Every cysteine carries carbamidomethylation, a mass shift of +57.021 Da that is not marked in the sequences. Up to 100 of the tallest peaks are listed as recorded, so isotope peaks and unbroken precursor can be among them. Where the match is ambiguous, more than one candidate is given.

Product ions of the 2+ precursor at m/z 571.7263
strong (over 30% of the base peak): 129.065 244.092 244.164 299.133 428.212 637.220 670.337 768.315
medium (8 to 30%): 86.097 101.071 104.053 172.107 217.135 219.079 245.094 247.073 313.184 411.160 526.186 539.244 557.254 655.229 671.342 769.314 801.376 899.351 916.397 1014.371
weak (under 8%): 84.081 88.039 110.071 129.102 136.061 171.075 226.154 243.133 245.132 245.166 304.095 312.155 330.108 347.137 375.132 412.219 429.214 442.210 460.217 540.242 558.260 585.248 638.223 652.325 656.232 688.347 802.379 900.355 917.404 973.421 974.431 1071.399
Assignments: 244.164 y2 | 411.160 y3 | 526.186 y4 | 655.229 y5 | 768.315 y6 | 899.351 y7 | 1014.371 y8 | 1071.399 y9 | 129.065 b2 | 244.092 b3 | 375.132 b4 | 129.102 y1-H2O | 226.154 y2-H2O | 313.184 y3-H3PO4 | 428.212 y4-H3PO4 | 557.254 y5-H3PO4 | 637.220 y5-H2O | 670.337 y6-H3PO4 | 801.376 y7-H3PO4 | 916.397 y8-H3PO4 | 973.421 y9-H3PO4 | 101.071 a2 | 347.137 a4 | 217.135 ML-CO internal | 219.079 DM-CO internal | 243.133 LE internal | 245.132 ML internal | 247.073 DM internal | 304.095 GDM internal | 84.081 Imm-K-NH3 | 86.097 Imm-L/I | 88.039 Imm-D | 104.053 Imm-M | 245.094 b3 M+1 | 245.166 y2 M+1 | 429.214 y4-H3PO4 M+1 | 558.260 y5-H3PO4 M+1 | 638.223 y5-H2O M+1 | 656.232 y5 M+1 | 671.342 y6-H3PO4 M+1 | 769.314 y6 M+1 | 802.379 y7-H3PO4 M+1 | 900.355 y7 M+1 | 917.404 y8-H3PO4 M+1 | 974.431 y9-H3PO4 M+1
Peptide call: AGDMLEDS[Phospho]PK
Est. probability: 99%
Mods: phosphorylation on S8
Calculated monoisotopic mass: 1141.4363 Da
Share of listed intensity explained: 86%
Backbone bonds with an ion: 8 of 9
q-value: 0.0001
Source protein: Hepatoma-derived growth factor (Hdgf, Q8VHK7)
Observed mass: 1141.438 Da

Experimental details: Species listed for the study: Macaca mulatta and Rattus norvegicus. The study develops an antibody-free, single-shot LC-MS/MS method to profile phosphorylation across the whole heat-stable tau protein, first in young versus aged rat frontal cortex and then in rhesus macaque prefrontal cortex. Macaques of different ages, young (<18 years) and aged (>18 years), including an aged animal with known low tau phosphorylation, were analysed. Each sample was run as total lysate and after TiO2 phosphopeptide enrichment, using either DTT or TCEP reduction. Enzyme: trypsin. The spectra were recorded on Q Exactive.